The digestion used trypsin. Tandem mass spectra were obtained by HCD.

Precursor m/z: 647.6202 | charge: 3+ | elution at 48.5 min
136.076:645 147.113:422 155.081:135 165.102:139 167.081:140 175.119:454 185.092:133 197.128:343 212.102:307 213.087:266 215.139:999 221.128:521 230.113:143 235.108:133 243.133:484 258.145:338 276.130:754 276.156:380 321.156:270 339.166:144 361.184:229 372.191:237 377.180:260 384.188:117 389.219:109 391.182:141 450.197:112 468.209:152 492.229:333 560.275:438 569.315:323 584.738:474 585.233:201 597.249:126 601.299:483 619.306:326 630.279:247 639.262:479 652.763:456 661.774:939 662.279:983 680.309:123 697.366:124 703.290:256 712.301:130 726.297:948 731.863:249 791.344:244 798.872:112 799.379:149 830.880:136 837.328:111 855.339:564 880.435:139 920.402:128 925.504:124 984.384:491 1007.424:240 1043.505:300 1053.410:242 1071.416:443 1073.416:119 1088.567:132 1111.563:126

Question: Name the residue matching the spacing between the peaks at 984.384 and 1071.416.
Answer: The interval measures 87.032 and matches serine (S), residue mass 87.032.

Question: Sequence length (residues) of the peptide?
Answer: Its length is 17 residues.

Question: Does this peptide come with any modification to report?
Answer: Yes, this peptide has oxidation on M13.

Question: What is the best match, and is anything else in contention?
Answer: ELFQTPGPSEESM(+15.99)TDEK
Chance of being right: 99%
Alternatives: nothing close

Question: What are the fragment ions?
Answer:
147.113  y1
276.156  y2
391.182  y3
492.229  y4
639.262  y5
726.297  y6
855.339  y7
984.384  y8
1071.416  y9
584.738  y10^2+
661.774  y12^2+
712.301  y13^2+
243.133  b2
619.306  b5
258.145  y2-18
791.344  y7-64
837.328  y7-18
1053.410  y9-18
652.763  y12-18^2+
703.290  y13-18^2+
372.191  b3-18
601.299  b5-18
215.139  a2
155.081  int PG
167.081  int PS-18
185.092  int PS
212.102  int QT-18
230.113  int QT
339.166  int PGPS
377.180  int FQT
384.188  int QTPG
389.219  int LFQ
468.209  int PGPSE
597.249  int PGPSEE
662.279  y12^2+ isotope

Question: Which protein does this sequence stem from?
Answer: Proliferation marker protein Ki-67 (MKI67, P46013), residues 1107 to 1123.

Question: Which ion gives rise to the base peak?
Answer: mz=215.139; ion=a2; description=the first 2 residues (EL), charge 1+, minus CO

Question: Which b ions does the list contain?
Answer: b2 and b5.